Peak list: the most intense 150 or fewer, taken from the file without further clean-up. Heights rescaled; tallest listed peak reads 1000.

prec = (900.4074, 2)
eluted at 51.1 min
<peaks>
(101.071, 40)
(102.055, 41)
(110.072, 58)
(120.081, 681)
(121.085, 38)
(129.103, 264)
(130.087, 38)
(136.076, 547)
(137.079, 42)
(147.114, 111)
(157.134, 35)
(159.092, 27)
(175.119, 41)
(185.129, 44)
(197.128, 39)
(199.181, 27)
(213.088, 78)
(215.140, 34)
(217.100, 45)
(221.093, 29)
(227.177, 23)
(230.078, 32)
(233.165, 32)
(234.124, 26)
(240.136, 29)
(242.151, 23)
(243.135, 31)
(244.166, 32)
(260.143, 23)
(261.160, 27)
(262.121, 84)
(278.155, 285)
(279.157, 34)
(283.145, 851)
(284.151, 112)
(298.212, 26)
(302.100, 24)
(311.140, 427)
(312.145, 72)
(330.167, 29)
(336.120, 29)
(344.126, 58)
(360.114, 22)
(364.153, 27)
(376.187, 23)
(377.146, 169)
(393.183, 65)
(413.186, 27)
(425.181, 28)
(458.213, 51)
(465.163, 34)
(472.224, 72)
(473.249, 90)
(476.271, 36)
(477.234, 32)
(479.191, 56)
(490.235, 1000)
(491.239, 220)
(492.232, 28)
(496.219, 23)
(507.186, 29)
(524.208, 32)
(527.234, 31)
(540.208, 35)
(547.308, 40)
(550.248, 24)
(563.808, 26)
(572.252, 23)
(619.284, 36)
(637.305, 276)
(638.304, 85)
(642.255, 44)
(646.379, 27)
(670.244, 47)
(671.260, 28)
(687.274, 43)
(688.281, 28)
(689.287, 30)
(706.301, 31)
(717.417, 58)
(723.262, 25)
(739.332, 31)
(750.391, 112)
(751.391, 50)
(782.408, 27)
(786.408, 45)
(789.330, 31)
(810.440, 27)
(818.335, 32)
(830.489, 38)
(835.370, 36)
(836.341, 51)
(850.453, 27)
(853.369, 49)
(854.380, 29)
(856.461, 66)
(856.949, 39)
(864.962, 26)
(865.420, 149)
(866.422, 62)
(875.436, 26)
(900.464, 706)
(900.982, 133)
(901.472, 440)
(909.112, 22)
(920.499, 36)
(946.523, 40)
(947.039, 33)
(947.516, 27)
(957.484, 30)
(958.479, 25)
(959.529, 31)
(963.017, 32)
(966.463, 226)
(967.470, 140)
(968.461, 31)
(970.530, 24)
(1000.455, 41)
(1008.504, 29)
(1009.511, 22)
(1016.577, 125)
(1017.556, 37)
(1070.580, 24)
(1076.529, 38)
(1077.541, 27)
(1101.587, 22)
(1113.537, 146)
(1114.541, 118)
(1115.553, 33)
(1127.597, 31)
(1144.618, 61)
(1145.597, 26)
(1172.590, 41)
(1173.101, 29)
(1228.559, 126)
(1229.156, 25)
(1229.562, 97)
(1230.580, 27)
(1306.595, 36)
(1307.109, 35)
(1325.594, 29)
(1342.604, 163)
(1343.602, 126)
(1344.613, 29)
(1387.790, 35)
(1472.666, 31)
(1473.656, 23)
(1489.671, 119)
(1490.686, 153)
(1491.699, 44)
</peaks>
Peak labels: 147.114 y1 +K, 278.155 y2 +M, 393.183 y3 +D, 490.235 y4 +P, 637.305 y5 +F, 750.391 y6 +L, 865.420 y7 +D, 966.463 y8 +T, 1113.537 y9 +F, 1228.559 y10 +D, 1342.604 y11 +N, 1489.671 y12 +F, 311.140 b2 +FY, 458.213 b3 +F, 572.252 b4 +N, 687.274 b5 +D, 129.103 y1-18, 130.087 y1-17, 260.143 y2-18, 472.224 y4-18, 283.145 a2, 213.088 internal PD, 230.078 internal ND, 233.165 internal LF-28, 234.124 internal FN-28, 261.160 internal LF, 262.121 internal FN, 330.167 internal TDL, 364.153 internal DFT, 376.187 internal DLF, 377.146 internal FND, 425.181 internal YFN, 477.234 internal FTDL, 540.208 internal YFND, 120.081 imm(F), 136.076 imm(Y), 121.085 imm(F) isotope, 137.079 imm(Y) isotope, 279.157 y2 isotope, 284.151 a2 isotope, 312.145 b2 isotope, 491.239 y4 isotope, 638.304 y5 isotope, 688.281 b5 isotope, 751.391 y6 isotope, 866.422 y7 isotope, 967.470 y8 isotope, 1114.541 y9 isotope, 1115.553 y9 2nd isotope, 1229.562 y10 isotope, 1343.602 y11 isotope, 1344.613 y11 2nd isotope, 1490.686 y12 isotope, 1491.699 y12 2nd isotope
Putative peptide: FYFNDFTDLFPDMK
Est. probability: 99%
Elemental formula: C87H114N16O24S | Precursor mass error: +5.0 ppm | Explained intensity: 63% | Bonds covered: 12 of 13 | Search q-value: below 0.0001 | Protein match: Protein DsvD (dsvD, Q46582) | Protein's organism: Nitratidesulfovibrio vulgaris
Likely also present: KQELLEVESGAERLEKVYELLQGEIAVASLEK [z=4] - 476.271 y4, 547.308 y5, 646.379 y6, 717.417 y7

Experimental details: The study's record names Nitratidesulfovibrio vulgaris str. Hildenborough and Methanococcus maripaludis S2. Protein digestion was performed with trypsin. Acquisition details: instrument Orbitrap Exploris 480, fragmentation HCD.